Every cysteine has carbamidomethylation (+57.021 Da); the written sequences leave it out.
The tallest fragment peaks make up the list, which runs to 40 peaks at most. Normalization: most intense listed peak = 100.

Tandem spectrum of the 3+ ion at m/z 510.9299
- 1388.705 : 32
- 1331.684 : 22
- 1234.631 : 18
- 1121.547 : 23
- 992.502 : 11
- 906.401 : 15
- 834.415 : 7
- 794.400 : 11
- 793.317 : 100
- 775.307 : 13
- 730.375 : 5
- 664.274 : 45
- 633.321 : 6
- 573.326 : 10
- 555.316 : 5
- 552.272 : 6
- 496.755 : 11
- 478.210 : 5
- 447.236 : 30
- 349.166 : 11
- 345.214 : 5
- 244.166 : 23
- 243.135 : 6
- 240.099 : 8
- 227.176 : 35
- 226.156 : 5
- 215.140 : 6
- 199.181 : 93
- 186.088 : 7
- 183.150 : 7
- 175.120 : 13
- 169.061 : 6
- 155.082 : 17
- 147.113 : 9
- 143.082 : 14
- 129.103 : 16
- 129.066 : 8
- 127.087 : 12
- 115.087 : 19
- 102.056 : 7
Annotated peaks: 147.11 [y1]; 992.50 [y9]; 496.76 [y9++]; 129.10 [y1-H2O]; 794.40 [b8-H2O]; 102.06 [imm(E)]
Suggested sequence: TRPSPSSVDQESLK
Confidence in the match: 0.60
Other candidates: APPQYREPNHPPK, probability 0.20
More than one sequence is compatible with the scan.
Precursor neutral mass: 1529.768 Da

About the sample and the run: The sample is from Mus musculus. The proteins had been digested by trypsin. Recorded on Q Exactive HF. Note that fragments of known charge are reported as if singly charged.